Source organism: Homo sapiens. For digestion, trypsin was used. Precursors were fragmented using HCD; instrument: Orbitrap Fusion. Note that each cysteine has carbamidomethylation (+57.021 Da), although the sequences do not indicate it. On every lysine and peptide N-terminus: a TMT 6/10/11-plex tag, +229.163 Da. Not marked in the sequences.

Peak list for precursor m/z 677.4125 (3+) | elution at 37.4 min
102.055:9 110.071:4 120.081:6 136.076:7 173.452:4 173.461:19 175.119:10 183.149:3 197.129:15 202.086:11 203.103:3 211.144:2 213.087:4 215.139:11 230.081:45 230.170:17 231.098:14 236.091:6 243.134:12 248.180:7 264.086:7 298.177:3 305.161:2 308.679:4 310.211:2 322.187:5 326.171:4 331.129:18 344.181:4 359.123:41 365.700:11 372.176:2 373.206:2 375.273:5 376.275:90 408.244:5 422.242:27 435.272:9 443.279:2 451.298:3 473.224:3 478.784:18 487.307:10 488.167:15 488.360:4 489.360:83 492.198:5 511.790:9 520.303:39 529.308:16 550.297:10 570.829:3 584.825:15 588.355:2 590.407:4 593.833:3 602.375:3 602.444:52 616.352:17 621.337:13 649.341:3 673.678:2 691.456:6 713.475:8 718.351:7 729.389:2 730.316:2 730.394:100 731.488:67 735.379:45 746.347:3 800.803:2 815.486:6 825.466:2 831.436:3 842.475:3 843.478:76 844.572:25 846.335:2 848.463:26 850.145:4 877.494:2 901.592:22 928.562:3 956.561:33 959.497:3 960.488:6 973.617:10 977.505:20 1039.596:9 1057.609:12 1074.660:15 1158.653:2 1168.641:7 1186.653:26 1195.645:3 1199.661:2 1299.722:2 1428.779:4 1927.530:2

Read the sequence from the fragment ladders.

From precursor m/z 677.4125 and charge 3+, the neutral mass comes to 2029.216 Da.

We read the y series from the C-terminus, starting from water plus a proton (19.018):
y1 376.275: +357.257 = K(+229.16)
y2 489.360: +113.085 = L/I
y3 602.444: +113.084 = L/I
y4 731.488: +129.044 = E
y5 844.572: +113.084 = L/I
y6 973.617: +129.045 = E
y7 1074.660: +101.043 = T
Delta mass, final y ion to intact peptide (MH+): 955.56 = a gap (residues unknown)

b series | from N-terminus | start H+ (1.007):
b 487.307: +486.300 = a gap consistent with R + T, after taking off the terminal +229.16
b 616.352: +129.045 = E
b 730.394: +114.042 = N
b 843.478: +113.084 = L/I
b 956.561: +113.083 = L/I
b 1057.609: +101.048 = T
b 1186.653: +129.044 = E
b 1428.779: +242.126 = a gap consistent with E + L/I
The gap from the last b ion to the whole peptide (MH+, less water) is 583.43, which corresponds to a gap (residues unknown)

These singly charged ions give only part of the sequence: {486.300}ENLLTELELLK. L is written for L/I.

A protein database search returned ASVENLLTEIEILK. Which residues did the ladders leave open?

[TMT6plex]-ASV accounts for the 486.300 gap (calc. 486.300).
Total: 2029.208 Da calculated, 2029.216 Da from the precursor.

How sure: 0.99
Annotation:
m/z 102.055: Imm-E
m/z 197.129: internal-LT-H2O
m/z 203.103: internal-TE-CO
m/z 213.087: internal-TE-H2O
m/z 215.139: internal-LT
m/z 230.170: tag ion
m/z 231.098: internal-TE
m/z 243.134: internal-EI
m/z 326.171: internal-LTE-H2O
m/z 344.181: internal-LTE
m/z 372.176: internal-EIE
m/z 376.275: y1
m/z 473.224: internal-TEIE
m/z 487.307: b3
m/z 489.360: y2
m/z 588.355: a4
m/z 602.444: y3
m/z 616.352: b4
m/z 713.475: y4-H2O
m/z 730.394: b5
m/z 731.488: y4
m/z 815.486: a6
m/z 825.466: b6-H2O
m/z 843.478: b6
m/z 844.572: y5
m/z 928.562: a7
m/z 956.561: b7
m/z 973.617: y6
m/z 1039.596: b8-H2O
m/z 1057.609: b8
m/z 1074.660: y7
m/z 1158.653: a9
m/z 1168.641: b9-H2O
m/z 1186.653: b9
m/z 1428.779: b11